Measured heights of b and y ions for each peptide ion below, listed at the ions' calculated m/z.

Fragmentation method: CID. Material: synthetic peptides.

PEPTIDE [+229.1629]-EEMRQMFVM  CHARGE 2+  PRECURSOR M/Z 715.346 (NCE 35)
249.127 2 y2
359.213 11 b1
388.202 9 b4++
396.195 1 y3
452.231 7 b5++
488.255 25 b2
517.752 16 b6++
591.286 95 b7++
619.296 10 b3
640.820 100 b8++
655.294 7 y5
775.397 7 b4
811.395 4 y6
903.456 2 b5
942.436 28 y7
1034.496 4 b6
1071.478 10 y8
1181.564 9 b7
1280.633 2 b8

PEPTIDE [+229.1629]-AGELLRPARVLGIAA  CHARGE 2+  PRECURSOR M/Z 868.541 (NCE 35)
301.207 4 b1
358.229 4 b2
487.271 26 b3
519.319 1 b8++
543.350 1 y6
568.867 5 y11++
597.369 14 b9++
600.355 17 b4
625.409 29 y12++
646.904 5 b10++
689.930 8 y13++
699.451 6 y7
703.446 9 b11++
713.440 18 b5
718.441 8 y14++
731.956 29 b12++
770.488 4 y8
788.498 39 b13++
824.017 100 b14++
869.541 2 b6
966.593 1 b7
1023.642 4 y10
1037.630 3 b8
1136.726 3 y11
1193.732 1 b9
1249.810 8 y12
1435.874 2 y14

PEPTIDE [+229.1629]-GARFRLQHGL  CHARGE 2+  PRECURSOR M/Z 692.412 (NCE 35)
287.192 4 b1
326.182 21 y3
358.229 7 b2
409.253 4 b5++
435.751 7 y7++
454.241 11 y4
465.795 11 b6++
513.801 7 y8++
514.330 36 b3
529.825 39 b7++
549.320 18 y9++
567.325 29 y5
598.354 43 b8++
626.865 100 b9++
661.398 82 b4
723.426 14 y6
817.499 18 b5
870.494 39 y7
930.583 11 b6
1026.596 4 y8
1058.642 7 b7
1097.633 4 y9

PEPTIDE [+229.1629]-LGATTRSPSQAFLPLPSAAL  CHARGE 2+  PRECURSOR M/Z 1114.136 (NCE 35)
343.254 2 b1
400.276 2 b2
458.261 27 y5
471.313 4 b3
571.345 1 y6
572.361 2 b4
614.846 4 b10++
650.365 5 b11++
668.398 22 y7
673.408 4 b5
723.899 16 b12++
780.441 47 b13++
781.482 11 y8
828.967 15 b14++
829.509 16 b6
878.983 2 y17++
885.509 59 b15++
914.502 3 y18++
916.541 12 b7
928.550 4 y9
934.036 5 b16++
943.013 4 y19++
977.552 17 b17++
999.587 13 y10
1013.070 35 b18++
1013.594 18 b8
1048.589 65 b19++
1100.626 1 b9
1228.685 11 b10
1299.722 12 b11
1311.731 11 y13
1398.763 5 y14
1446.790 26 b12
1554.864 4 y15
1559.874 100 b13
1655.911 4 y16
1656.927 3 b14
1756.959 4 y17
1770.011 55 b15
1827.996 2 y18
1885.018 9 y19

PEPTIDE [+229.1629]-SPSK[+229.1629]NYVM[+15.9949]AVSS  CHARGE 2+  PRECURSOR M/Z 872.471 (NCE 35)
317.202 3 b1
568.329 7 b6++
617.863 18 b7++
691.381 20 b8++
714.374 3 y11++
726.900 27 b9++
776.434 100 b10++
819.950 25 b11++
1135.651 2 b6
1234.720 7 b7
1427.740 5 y11

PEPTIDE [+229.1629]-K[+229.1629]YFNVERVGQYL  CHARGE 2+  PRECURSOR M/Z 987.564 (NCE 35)
579.314 5 y5
587.428 41 b1
620.361 12 b6++
694.354 3 y11++
698.411 36 b7++
735.415 82 y6
747.945 15 b8++
750.491 14 b2
776.456 50 b9++
840.485 100 b10++
864.457 23 y7
897.560 11 b3
922.017 64 b11++
963.526 14 y8
1011.603 26 b4
1077.569 15 y9
1110.671 23 b5
1224.637 29 y10
1239.714 53 b6
1387.700 55 y11
1395.815 2 b7
1551.905 2 b9

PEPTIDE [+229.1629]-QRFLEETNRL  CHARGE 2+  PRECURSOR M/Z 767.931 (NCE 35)
358.229 4 b1
402.246 1 y3
452.266 3 b5++
503.294 21 y4
514.330 6 b2
516.787 2 b6++
567.311 1 b7++
589.320 3 y9++
624.333 7 b8++
632.336 31 y5
661.398 4 b3
702.383 100 b9++
761.379 3 y6
774.482 3 b4
874.463 4 y7
903.525 29 b5
1021.531 9 y8
1032.568 21 b6
1133.615 2 b7
1177.632 2 y9
1247.658 4 b8

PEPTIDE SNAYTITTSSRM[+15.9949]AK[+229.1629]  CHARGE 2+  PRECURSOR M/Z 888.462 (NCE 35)
376.276 100 y1
447.313 1 y2
591.791 10 b11++
594.348 1 y3
620.350 2 y9++
670.874 6 y10++
700.827 6 b13++
750.449 6 y4
751.362 29 b7
752.406 2 y11++
837.481 3 y5
844.946 11 y13++
852.410 83 b8
924.513 2 y6
1025.561 1 y7
1026.474 22 b10
1126.609 2 y8
1329.610 2 b12
1400.647 96 b13

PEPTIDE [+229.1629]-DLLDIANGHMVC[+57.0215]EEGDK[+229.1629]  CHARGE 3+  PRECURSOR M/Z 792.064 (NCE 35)
345.197 10 b1
376.276 86 y1
403.708 1 y5++
458.281 8 b2
483.724 3 y6++
491.303 11 y2
533.258 3 y7++
548.324 59 y3
571.365 11 b3
589.822 83 b9++
598.778 10 y8++
667.308 28 y9++
677.367 44 y4
686.392 85 b4
695.818 52 y10++
704.876 100 b11++
752.840 11 y11++
799.476 20 b5
806.409 30 y5
844.900 20 y13++
849.413 38 b13++
870.513 32 b6
902.414 11 y14++
913.934 55 b14++
942.445 7 b15++
958.956 18 y15++
966.440 94 y6
984.556 30 b7
999.959 25 b16++
1015.498 11 y16++
1041.578 41 b8
1065.508 96 y7
1178.637 8 b9
1196.549 37 y8
1309.677 3 b10
1333.608 1 y9
1390.629 3 y10
1408.746 6 b11

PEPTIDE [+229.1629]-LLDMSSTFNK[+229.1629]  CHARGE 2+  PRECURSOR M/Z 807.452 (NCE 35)
343.254 20 b1
376.276 13 y1
456.338 16 b2
490.319 11 y2
571.365 100 b3
579.787 14 y8++
636.329 37 y9++
637.387 13 y3
702.406 14 b4
738.435 11 y4
789.438 27 b5
825.467 13 y5
876.470 7 b6
912.499 24 y6
977.518 6 b7
1043.539 86 y7
1124.586 7 b8
1158.566 30 y8
1238.629 10 b9
1271.650 29 y9

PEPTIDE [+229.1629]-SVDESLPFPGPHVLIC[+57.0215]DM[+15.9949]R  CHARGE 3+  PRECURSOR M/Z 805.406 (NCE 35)
317.202 2 b1
322.154 18 y2
412.194 1 y6++
416.271 3 b2
461.728 1 y7++
530.257 2 y8++
531.298 18 b3
578.784 7 y9++
597.212 3 y4
655.821 57 y11++
660.340 9 b4
710.296 4 y5
729.355 9 y12++
747.372 37 b5
777.881 27 y13++
796.420 26 b13++
823.380 9 y6
852.962 17 b14++
860.456 34 b6
877.939 3 y15++
909.504 18 b15++
922.448 8 y7
942.461 8 y16++
957.509 4 b7
989.519 11 b16++
1047.032 100 b17++
1049.508 6 y18++
1059.507 1 y8
1104.578 37 b8
1120.550 4 b18++
1156.560 4 y9
1213.582 2 y10
1258.652 3 b10
1310.634 8 y11

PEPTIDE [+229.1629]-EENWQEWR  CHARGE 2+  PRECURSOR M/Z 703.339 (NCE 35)
359.213 11 b1
361.198 72 y2
488.255 17 b2
490.241 3 y3
602.298 16 b3
618.299 4 y4
788.378 14 b4
804.379 7 y5
916.436 26 b5
918.422 20 y6
1045.479 100 b6
1047.464 15 y7
1231.558 11 b7